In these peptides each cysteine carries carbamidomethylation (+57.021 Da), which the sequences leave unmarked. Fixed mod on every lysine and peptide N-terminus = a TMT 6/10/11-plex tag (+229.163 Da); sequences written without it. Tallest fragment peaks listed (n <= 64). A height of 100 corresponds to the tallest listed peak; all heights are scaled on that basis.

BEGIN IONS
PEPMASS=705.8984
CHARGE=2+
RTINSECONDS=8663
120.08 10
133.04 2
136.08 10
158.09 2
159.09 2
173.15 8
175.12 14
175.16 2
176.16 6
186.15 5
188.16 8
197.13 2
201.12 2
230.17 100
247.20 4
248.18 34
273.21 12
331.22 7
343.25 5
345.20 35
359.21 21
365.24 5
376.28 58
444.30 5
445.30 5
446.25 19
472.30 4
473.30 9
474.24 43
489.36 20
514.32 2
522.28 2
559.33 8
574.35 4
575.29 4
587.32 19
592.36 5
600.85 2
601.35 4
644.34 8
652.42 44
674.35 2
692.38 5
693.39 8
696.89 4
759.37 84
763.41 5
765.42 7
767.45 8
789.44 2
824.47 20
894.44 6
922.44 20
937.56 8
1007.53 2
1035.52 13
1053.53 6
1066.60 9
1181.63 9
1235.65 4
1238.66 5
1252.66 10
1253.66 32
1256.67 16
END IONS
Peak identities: 136.08 Imm-Y, 230.17 whole tag, 345.20 b1, 376.28 y1, 446.25 a2, 474.24 b2, 489.36 y2, 559.33 a3, 587.32 b3, 644.34 b4, 652.42 y3, 696.89 p-H2O(2+), 759.37 b5, 767.45 y4, 824.47 y5, 894.44 a6, 922.44 b6, 937.56 y6, 1035.52 b7, 1066.60 y7
Rank 1: DELGDYLK, probability 99%
Calculated monoisotopic mass: 1409.7808 Da; Bond coverage: 7 of 7; Protein's organism: Homo sapiens; Order not fixed by the main ion series: none

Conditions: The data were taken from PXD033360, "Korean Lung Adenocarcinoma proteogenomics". Source organism: Homo sapiens. Sample conditions: material: lung tissue; clinical group: never-smoker lung adenocarcinoma without EGFR or ALK alteration; extract: tryptic peptides, high-pH reversed-phase fraction, global proteome; fraction: 4. The protease here was trypsin. The measurements used Q Exactive as the mass spectrometer and HCD for fragmentation.